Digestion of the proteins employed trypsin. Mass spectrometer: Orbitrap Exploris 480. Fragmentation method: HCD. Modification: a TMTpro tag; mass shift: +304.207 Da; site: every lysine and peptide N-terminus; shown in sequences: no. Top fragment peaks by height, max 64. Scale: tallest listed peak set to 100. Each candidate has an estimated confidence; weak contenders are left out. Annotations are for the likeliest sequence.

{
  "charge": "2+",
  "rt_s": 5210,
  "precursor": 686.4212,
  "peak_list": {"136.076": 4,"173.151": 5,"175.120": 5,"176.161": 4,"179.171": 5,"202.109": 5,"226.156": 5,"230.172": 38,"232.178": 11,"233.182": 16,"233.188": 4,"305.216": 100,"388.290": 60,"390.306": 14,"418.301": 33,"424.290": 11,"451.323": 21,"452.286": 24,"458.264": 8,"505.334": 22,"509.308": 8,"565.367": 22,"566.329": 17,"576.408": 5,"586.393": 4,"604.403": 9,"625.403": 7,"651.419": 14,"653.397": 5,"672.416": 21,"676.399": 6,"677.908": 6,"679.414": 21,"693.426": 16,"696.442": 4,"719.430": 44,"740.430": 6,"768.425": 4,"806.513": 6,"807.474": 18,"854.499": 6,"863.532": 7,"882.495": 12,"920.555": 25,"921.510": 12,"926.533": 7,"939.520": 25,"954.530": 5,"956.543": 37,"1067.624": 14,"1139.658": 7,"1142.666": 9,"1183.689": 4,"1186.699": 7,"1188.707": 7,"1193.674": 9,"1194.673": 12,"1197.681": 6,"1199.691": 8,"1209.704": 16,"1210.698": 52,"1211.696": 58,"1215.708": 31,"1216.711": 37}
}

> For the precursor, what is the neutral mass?
Evaluating 2 × (m/z − 1.00728) gives 1370.828 Da.

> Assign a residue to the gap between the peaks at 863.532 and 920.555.
gap=57.023; residue=glycine (G); residue mass=57.021

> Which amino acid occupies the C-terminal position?
K = lysine.

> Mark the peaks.
305.216 [tag ion], 424.290 [a1], 451.323 [y1], 452.286 [b1], 509.308 [b2], 565.367 [y2], 566.329 [b3], 651.419 [a4], 676.399 [y3-NH3], 677.908 [precursor-NH3^2+], 679.414 [b4], 693.426 [y3], 806.513 [y4], 807.474 [b5], 863.532 [y5], 920.555 [y6], 921.510 [b6]

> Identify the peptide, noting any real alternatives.
FGGLQNK
Probability correct: 99%

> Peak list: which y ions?
y1, y2, y3, y4, y5 and y6.